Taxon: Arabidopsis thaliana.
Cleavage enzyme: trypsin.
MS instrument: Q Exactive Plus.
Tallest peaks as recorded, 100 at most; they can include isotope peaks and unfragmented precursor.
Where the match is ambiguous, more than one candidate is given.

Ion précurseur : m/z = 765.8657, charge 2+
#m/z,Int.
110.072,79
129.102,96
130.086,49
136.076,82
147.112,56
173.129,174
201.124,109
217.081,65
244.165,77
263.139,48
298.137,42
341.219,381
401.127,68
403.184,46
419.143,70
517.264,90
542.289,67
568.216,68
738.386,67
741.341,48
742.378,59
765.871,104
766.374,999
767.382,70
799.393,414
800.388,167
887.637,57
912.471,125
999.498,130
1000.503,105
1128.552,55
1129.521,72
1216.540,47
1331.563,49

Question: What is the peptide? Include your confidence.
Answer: LSDSESLGAESNPPK (prob. 0.99)

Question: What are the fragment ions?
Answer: 129.102 -> y1-H2O; 130.086 -> y1-NH3; 147.112 -> y1; 173.129 -> a2; 201.124 -> b2; 217.081 -> int. SE; 244.165 -> y2; 298.137 -> b3-H2O; 341.219 -> y3; 403.184 -> b4; 419.143 -> int. SDSE; 542.289 -> y5; 742.378 -> y7; 765.871 -> precursor^2+; 799.393 -> y8; 912.471 -> y9; 999.498 -> y10; 1000.503 -> y10 13C; 1128.552 -> y11

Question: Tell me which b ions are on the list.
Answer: b2 and b4.

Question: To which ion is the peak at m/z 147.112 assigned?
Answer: The annotation at m/z 147.112 is y1, which stands for the last residue (K), charge 1+.

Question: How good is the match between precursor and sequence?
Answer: A theoretical m/z of 765.8677 puts the error at -2.7 ppm.

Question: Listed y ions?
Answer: y1, y2, y3, y5, y7, y8, y9, y10 and y11.